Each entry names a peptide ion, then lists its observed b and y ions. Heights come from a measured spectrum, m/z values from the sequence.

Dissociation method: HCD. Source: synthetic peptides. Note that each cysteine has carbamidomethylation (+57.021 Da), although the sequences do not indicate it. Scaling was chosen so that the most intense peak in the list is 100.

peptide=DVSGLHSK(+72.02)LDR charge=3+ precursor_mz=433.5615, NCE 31
175.119 Th, 20 y1
215.103 Th, 13 b2
290.146 Th, 4 y2
302.135 Th, 1 b3
305.153 Th, 1 b6(2+)
345.693 Th, 1 y5(2+)
403.230 Th, 6 y3
414.222 Th, 40 y6(2+)
470.764 Th, 7 y7(2+)
499.275 Th, 12 y8(2+)
542.791 Th, 100 y9(2+)
592.325 Th, 2 y10(2+)
603.346 Th, 13 y4
690.378 Th, 30 y5
827.437 Th, 13 y6
940.521 Th, 1 y7
997.543 Th, 1 y8

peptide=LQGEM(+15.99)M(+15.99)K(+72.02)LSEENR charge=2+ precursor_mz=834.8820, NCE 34
175.119 Th, 16 y1
242.150 Th, 35 b2
289.162 Th, 34 y2
299.171 Th, 15 b3
418.204 Th, 23 y3
428.214 Th, 7 b4
547.247 Th, 23 y4
547.761 Th, 4 y8(2+)
621.279 Th, 4 y9(2+)
634.279 Th, 100 y5
747.363 Th, 67 y6
922.401 Th, 3 b7
947.479 Th, 38 y7
1094.515 Th, 14 y8
1241.550 Th, 7 y9
1427.614 Th, 13 y11

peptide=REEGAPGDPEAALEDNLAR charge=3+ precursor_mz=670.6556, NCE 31
175.119 Th, 15 y1
246.156 Th, 7 y2
286.151 Th, 1 b2
320.656 Th, 1 b6(2+)
359.240 Th, 4 y3
406.680 Th, 2 b8(2+)
415.194 Th, 5 b3
415.722 Th, 4 y7(2+)
455.207 Th, 8 b9(2+)
472.215 Th, 4 b4
473.283 Th, 17 y4
486.759 Th, 1 y9(2+)
519.728 Th, 13 b10(2+)
543.252 Th, 48 b5
551.280 Th, 1 y10(2+)
555.247 Th, 10 b11(2+)
588.310 Th, 27 y5
590.765 Th, 7 b12(2+)
599.807 Th, 9 y11(2+)
640.305 Th, 2 b6
647.307 Th, 3 b13(2+)
697.326 Th, 7 b7
717.353 Th, 53 y6
734.357 Th, 1 y14(2+)
769.342 Th, 1 b15(2+)
812.353 Th, 100 b8
830.437 Th, 34 y7
882.905 Th, 1 b17(2+)
901.474 Th, 29 y8
909.406 Th, 1 b9
918.424 Th, 2 b18(2+)
972.511 Th, 19 y9
1038.449 Th, 11 b10
1101.553 Th, 4 y10
1109.486 Th, 5 b11
1180.523 Th, 11 b12
1198.606 Th, 6 y11
1293.607 Th, 1 b13
1370.655 Th, 1 y13
1467.707 Th, 1 y14